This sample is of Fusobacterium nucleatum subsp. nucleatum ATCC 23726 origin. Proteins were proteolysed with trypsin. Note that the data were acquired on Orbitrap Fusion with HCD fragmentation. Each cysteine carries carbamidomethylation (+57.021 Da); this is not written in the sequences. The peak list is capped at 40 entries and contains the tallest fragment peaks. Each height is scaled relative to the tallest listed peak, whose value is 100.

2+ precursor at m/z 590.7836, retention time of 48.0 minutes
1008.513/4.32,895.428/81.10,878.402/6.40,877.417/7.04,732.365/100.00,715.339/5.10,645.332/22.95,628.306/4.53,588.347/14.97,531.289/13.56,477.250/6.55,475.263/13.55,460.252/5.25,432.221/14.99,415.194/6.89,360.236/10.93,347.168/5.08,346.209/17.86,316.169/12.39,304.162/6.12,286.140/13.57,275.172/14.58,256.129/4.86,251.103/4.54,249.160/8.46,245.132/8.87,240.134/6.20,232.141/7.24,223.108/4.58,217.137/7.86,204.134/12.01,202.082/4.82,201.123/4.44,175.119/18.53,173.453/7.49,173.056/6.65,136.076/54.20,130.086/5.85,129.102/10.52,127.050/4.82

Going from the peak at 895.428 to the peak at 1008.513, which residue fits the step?
Observed 113.085, residue mass 113.084, matched to leucine or isoleucine (L/I).

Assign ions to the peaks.
175.12 → y1
304.16 → y2
432.22 → y3
531.29 → y4
645.33 → y5
732.37 → y6
895.43 → y7
1008.51 → y8
173.06 → b2
286.14 → b3
415.19 → y3-NH3
628.31 → y5-NH3
715.34 → y6-NH3
878.40 → y7-NH3
202.08 → internal-SN
223.11 → internal-YS-CO
251.10 → internal-YS
136.08 → imm Y

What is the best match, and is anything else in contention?
GDIYSNVQER
Est. probability: 0.99
Other possibilities: -

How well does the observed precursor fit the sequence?
The expected m/z is 590.7833, making the error +0.5 ppm.